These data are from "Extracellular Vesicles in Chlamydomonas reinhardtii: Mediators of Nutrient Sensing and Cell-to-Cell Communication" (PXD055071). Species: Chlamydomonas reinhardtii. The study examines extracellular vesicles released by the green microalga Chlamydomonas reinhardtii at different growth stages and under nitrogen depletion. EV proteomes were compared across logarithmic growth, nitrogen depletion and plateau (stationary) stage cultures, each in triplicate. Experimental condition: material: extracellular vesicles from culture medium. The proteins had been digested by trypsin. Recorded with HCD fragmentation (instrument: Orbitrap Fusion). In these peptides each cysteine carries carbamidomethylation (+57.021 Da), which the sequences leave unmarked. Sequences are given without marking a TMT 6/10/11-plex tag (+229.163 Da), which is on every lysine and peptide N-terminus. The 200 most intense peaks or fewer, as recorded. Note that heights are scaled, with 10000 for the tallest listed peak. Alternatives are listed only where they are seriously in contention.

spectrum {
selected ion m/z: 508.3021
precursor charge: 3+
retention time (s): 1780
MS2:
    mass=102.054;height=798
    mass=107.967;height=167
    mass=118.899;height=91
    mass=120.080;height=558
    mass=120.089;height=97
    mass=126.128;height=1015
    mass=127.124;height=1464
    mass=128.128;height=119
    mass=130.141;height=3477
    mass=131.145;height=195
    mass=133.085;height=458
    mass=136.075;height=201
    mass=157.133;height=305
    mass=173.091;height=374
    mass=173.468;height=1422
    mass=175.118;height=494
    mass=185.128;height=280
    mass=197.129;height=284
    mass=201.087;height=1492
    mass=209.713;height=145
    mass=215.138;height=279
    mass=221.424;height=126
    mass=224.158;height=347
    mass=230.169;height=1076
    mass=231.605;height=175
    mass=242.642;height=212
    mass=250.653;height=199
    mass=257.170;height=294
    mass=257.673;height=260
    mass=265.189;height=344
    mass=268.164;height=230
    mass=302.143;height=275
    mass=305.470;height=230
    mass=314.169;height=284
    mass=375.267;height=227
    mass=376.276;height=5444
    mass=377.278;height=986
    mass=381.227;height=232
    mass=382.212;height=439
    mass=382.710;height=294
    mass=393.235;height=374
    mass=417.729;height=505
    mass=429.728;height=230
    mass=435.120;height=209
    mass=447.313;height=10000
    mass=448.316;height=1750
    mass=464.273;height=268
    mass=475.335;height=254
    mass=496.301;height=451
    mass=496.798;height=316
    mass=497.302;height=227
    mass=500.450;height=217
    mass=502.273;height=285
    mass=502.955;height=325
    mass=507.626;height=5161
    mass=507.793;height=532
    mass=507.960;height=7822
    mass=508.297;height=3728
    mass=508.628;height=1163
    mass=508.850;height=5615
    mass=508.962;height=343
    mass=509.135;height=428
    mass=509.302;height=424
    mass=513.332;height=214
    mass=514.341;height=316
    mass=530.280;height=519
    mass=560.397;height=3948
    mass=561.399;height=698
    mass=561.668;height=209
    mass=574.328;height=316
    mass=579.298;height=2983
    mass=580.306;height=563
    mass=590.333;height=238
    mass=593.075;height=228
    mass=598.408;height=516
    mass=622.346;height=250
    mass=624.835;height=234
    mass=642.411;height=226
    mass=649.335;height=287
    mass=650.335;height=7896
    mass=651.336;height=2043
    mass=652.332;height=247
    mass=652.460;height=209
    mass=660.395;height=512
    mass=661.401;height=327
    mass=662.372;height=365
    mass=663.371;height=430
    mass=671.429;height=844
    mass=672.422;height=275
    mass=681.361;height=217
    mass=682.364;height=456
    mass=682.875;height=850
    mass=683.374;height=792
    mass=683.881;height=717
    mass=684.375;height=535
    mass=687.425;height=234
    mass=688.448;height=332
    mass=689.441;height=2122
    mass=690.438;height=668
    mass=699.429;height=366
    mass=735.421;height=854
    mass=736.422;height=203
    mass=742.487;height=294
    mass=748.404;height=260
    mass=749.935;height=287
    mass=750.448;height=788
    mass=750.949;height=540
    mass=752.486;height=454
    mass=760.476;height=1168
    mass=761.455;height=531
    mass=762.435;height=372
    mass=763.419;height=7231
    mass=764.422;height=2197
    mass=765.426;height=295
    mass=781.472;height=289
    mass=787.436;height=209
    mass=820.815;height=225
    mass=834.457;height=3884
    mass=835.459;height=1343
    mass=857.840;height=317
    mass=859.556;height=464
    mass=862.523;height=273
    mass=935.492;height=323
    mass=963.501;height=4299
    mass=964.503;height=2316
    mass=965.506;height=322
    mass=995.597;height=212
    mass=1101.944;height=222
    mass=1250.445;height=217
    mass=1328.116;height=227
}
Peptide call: YADALAELAK, probability 0.99
Modifications: only the fixed ones | Elemental formula: C64[13C]8H117N13[15N]2O20 | Intensity explained: 59% | Bonds covered: 9 of 9 | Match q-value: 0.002 | Protein match: Uncharacterized protein (CHLRE_06g250450v5, A0A2K3DLW1) | Location: 369-378 | Taxon: Chlamydomonas reinhardtii | Precursor neutral mass: 1521.884 Da
Ion assignments:
ion	m/z
imm. E	102.054
tag reporter	126.128
tag reporter	127.124
tag reporter	128.128
tag reporter	130.141
tag reporter	131.145
imm. Y	136.075
int(AL-CO)	157.133
int(AE-CO)	173.091
int(AL)	185.128
int(AE)	201.087
y_2 2+	224.158
cleaved tag	230.169
int(LAE)	314.169
y_1	376.276
y_1 M+1	377.278
b_1	393.235
y_2	447.313
y_2 M+1	448.316
b_2	464.273
y_3	560.397
y_3 M+1	561.399
b_3	579.298
b_3 M+1	580.306
b_4	650.335
b_4 M+1	651.336
y_4-H2O	671.429
y_4	689.441
y_4 M+1	690.438
a_5	735.421
a_5 M+1	736.422
y_5	760.476
b_5	763.419
b_5 M+1	764.422
b_5 M+2	765.426
b_6	834.457
b_6 M+1	835.459
b_7	963.501
b_7 M+1	964.503
b_7 M+2	965.506